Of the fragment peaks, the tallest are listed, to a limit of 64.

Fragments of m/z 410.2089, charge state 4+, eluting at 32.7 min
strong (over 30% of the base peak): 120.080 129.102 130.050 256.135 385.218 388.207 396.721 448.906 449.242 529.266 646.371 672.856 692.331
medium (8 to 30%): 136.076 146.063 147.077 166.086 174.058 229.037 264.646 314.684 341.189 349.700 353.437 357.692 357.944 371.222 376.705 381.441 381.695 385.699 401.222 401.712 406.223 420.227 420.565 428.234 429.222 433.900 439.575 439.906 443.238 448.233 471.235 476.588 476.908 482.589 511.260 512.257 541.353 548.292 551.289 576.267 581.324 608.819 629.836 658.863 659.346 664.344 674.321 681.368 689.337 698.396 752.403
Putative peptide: KARGDLGAFSRGQM[Oxidation]Q, 90%
Monoisotopic mass: 1636.8104 Da
Precursor error: -2.4 ppm
Bond coverage: 6 of 14
Precursor neutral mass: 1636.806 Da
Ions assigned:
immonium F	120.080
y1-NH3	130.050
y1	147.077
b5-NH3^2+	256.135
b5^2+	264.646
b7-NH3^2+	341.189
b7^2+	349.700
b8-NH3^2+	376.705
b8^2+	385.218
b12^3+	406.223
int(SRGQ)	429.222
b13^3+	448.906
b13^3+ isotope	449.242
b5-NH3	511.260
b13-NH3^2+	664.344
b13^2+	672.856
b7-NH3	681.368
b7	698.396
b8-NH3	752.403

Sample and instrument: The sample originates from Homo sapiens. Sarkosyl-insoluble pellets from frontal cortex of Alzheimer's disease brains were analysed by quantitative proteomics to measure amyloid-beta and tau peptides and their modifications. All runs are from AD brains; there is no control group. The sample: material: frontal cortex; clinical group: Alzheimer's disease. The proteins were cleaved with Lys-N. Fragmentation was carried out by HCD, with Orbitrap Eclipse as the instrument.